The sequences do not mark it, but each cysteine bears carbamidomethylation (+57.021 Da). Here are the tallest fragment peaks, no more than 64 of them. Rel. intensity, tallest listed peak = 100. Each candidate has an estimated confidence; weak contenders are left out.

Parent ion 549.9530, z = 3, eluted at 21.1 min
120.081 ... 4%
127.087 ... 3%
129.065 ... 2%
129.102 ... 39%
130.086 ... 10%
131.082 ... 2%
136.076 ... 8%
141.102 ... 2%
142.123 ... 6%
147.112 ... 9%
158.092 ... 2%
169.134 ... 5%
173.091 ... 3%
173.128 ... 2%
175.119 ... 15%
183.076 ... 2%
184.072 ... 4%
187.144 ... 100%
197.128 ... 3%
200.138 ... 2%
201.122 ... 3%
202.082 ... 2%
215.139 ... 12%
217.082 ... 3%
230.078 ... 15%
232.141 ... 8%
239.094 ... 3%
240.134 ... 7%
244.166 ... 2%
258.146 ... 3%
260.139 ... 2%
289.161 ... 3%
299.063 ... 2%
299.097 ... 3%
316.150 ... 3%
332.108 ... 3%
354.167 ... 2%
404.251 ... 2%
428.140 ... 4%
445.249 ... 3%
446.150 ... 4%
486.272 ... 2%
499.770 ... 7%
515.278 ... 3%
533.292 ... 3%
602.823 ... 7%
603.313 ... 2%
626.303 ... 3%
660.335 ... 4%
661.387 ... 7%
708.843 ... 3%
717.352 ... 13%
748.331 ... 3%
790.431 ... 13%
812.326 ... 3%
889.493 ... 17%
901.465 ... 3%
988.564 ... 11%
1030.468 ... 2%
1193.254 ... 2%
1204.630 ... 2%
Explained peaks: 129.102 [y1-H2O], 130.086 [y1-NH3], 147.112 [y1], 187.144 [a2], 197.128 [b2-H2O], 202.082 [internal ND-CO], 215.139 [b2], 217.082 [internal SE], 230.078 [internal ND], 258.146 [y2-H2O], 316.150 [internal SEV], 332.108 [internal DSE], 404.251 [y3], 445.249 [y7 2+], 446.150 [internal NDSE], 486.272 [y8-NH3 2+], 515.278 [y4-H2O], 533.292 [y4], 602.823 [y10 2+], 660.335 [y11 2+], 661.387 [y5], 708.843 [y12-NH3 2+], 717.352 [y12 2+], 790.431 [y6], 889.493 [y7], 988.564 [y8], 1204.630 [y10]
Candidate: TINDSEVVEKEKEK, very strong, 99%
Modified residues: none | Backbone bonds with an ion: 10 of 13 | Neutral mass: 1646.837 Da | Residues the ladder does not order: T1-I2, S5-E6, K12-E13

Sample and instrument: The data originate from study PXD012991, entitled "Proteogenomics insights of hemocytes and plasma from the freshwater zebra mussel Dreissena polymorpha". The sample derives from Dreissena polymorpha. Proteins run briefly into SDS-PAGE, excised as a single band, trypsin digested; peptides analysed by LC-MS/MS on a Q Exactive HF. Cleaved with trypsin.